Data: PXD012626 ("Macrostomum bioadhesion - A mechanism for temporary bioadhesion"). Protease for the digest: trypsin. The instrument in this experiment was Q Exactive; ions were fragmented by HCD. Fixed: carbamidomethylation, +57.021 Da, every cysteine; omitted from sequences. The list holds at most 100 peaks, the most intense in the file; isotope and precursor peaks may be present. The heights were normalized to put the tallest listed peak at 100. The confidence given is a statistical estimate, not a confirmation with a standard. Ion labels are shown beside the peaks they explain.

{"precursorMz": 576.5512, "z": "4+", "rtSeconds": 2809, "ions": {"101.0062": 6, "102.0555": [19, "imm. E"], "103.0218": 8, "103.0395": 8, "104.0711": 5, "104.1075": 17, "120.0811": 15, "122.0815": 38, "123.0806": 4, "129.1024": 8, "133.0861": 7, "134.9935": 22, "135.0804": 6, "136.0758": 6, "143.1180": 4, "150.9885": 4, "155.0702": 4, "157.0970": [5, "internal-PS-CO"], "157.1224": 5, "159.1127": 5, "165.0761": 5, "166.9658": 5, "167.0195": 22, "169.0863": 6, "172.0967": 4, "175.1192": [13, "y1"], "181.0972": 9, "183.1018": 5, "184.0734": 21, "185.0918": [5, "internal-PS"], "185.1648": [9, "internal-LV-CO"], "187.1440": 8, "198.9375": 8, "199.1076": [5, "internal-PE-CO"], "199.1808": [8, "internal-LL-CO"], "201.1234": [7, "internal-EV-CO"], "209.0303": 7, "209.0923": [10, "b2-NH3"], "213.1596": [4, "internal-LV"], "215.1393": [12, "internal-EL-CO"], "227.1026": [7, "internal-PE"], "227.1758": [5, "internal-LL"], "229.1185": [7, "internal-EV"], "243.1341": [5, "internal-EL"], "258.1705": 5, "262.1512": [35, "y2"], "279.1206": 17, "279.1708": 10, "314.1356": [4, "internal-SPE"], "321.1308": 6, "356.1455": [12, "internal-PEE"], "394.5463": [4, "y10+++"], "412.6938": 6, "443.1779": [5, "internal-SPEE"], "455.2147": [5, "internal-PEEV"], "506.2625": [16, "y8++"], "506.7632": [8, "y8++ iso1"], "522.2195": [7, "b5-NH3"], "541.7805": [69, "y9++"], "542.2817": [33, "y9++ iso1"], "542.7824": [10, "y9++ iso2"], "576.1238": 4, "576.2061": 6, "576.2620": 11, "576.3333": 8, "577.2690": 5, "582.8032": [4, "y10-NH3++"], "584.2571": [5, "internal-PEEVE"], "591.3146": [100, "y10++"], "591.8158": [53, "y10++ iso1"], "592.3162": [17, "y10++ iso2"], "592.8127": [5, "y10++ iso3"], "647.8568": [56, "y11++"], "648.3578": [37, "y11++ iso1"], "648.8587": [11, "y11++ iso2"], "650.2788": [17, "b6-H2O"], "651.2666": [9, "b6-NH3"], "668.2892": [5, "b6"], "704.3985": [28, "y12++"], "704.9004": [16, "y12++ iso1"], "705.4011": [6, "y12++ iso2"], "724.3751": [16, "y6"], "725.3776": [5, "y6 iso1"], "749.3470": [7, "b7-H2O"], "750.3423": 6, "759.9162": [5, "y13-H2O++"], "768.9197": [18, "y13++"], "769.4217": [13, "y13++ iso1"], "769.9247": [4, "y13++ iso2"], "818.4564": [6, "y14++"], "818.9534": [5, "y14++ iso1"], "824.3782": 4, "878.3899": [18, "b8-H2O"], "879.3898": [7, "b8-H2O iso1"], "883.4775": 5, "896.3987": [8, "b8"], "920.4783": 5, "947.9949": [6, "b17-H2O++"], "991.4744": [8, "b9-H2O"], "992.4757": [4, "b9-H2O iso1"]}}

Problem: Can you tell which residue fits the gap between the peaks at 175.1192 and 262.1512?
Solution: The step is 87.0320; serine (S) has residue mass 87.0320 and matches it.

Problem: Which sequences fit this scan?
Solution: {"QPSPEEVELLVAMRPHVESR": "high, 99%"}

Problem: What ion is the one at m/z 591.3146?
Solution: It is y10++ at m/z 591.3146: the last 10 residues (VAMRPHVESR), charge 2+.

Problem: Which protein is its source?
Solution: Cystatin domain-containing protein (BOX15_Mlig014280g2, A0A267E0R7), residues 18 to 37 (other genes whose proteins hold it: 1).

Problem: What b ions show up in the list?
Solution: b6 and b8.